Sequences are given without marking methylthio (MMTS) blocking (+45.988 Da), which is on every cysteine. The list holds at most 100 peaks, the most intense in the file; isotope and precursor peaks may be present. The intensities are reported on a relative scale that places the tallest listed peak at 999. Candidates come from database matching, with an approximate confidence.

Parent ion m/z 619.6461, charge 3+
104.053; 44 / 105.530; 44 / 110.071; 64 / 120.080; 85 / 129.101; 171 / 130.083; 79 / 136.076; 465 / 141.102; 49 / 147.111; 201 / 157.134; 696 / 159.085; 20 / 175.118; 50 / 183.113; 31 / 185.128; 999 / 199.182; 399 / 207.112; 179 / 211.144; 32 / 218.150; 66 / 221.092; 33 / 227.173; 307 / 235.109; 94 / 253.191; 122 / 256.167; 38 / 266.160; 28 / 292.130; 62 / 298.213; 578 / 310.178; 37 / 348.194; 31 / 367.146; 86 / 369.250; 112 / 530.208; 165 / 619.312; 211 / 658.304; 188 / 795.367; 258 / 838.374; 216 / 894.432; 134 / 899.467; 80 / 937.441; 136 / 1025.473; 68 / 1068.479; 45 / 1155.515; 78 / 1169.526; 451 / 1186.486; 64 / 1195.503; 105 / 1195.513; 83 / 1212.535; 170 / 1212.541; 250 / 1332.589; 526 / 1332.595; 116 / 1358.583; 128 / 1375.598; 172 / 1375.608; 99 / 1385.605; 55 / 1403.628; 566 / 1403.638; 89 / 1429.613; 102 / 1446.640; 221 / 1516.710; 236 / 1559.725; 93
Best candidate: IALLAYGSMVHK[+43.0058]YCAK, probability 0.35
Neutral mass: 1855.916 Da
Peak identities: 147.111 -> y(1) | 218.150 -> y(2) | 367.146 -> y(3) | 530.208 -> y(4) | 838.374 -> y(6) | 937.441 -> y(7) | 1068.479 -> y(8) | 1155.515 -> y(9) | 1212.535 -> y(10) | 1375.598 -> y(11) | 1446.640 -> y(12) | 1559.725 -> y(13) | 185.128 -> b(2) | 298.213 -> b(3) | 129.101 -> y(1)-H2O | 1195.503 -> y(10)-NH3 | 1358.583 -> y(11)-NH3 | 1429.613 -> y(12)-NH3 | 157.134 -> a(2) | 199.182 -> int LL-CO | 207.112 -> int AY-CO | 221.092 -> int YG | 227.173 -> int LL | 235.109 -> int AY | 292.130 -> int AYG | 348.194 -> int LAY | 369.250 -> int ALLA | 104.053 -> imm M | 110.071 -> imm H | 136.076 -> imm Y

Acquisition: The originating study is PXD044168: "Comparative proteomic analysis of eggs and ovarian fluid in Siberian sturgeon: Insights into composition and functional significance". Taxon: Acipenser baerii. The protease here was trypsin. Spectra from Orbitrap Exploris 480.